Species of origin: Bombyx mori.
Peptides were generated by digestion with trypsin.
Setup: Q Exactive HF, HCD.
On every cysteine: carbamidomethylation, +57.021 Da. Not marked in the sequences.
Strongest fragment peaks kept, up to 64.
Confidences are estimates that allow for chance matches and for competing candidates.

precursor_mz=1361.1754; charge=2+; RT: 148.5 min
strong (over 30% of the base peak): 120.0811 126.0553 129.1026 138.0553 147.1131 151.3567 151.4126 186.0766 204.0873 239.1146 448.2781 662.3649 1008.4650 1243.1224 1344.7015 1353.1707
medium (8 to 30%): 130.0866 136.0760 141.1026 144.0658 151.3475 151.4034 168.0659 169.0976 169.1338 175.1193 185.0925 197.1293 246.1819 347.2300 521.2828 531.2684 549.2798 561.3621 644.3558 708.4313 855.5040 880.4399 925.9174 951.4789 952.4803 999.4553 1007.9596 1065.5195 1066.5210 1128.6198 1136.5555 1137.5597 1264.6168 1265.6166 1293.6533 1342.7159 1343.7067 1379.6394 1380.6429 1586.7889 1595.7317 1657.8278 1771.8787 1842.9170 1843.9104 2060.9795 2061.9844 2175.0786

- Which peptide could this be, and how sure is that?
  HTGPGVLSMANAGADTNGSQFFITTVK
Confidence in the match: secure
Not ruled out: none

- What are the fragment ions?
  y(1) 147.1131, y(2) 246.1819, y(3) 347.2300, y(4) 448.2781, y(5) 561.3621, y(6) 708.4313, y(7) 855.5040, y(12) 1342.7159, b(2) 239.1146, b(6) 549.2798, b(7) 662.3649, b(9) 880.4399, b(10) 951.4789, b(11) 1065.5195, b(12) 1136.5555, b(14) 1264.6168, b(15) 1379.6394, y(1)-H2O 129.1026, y(1)-NH3 130.0866, b(6)-H2O 531.2684, b(7)-H2O 644.3558, a(6) 521.2828, Imm-F 120.0811, b(10) 13C 952.4803, b(11) 13C 1066.5210, b(12) 13C 1137.5597, b(14) 13C 1265.6166

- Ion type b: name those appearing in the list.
  b2, b6, b7, b9, b10, b11, b12, b14 and b15.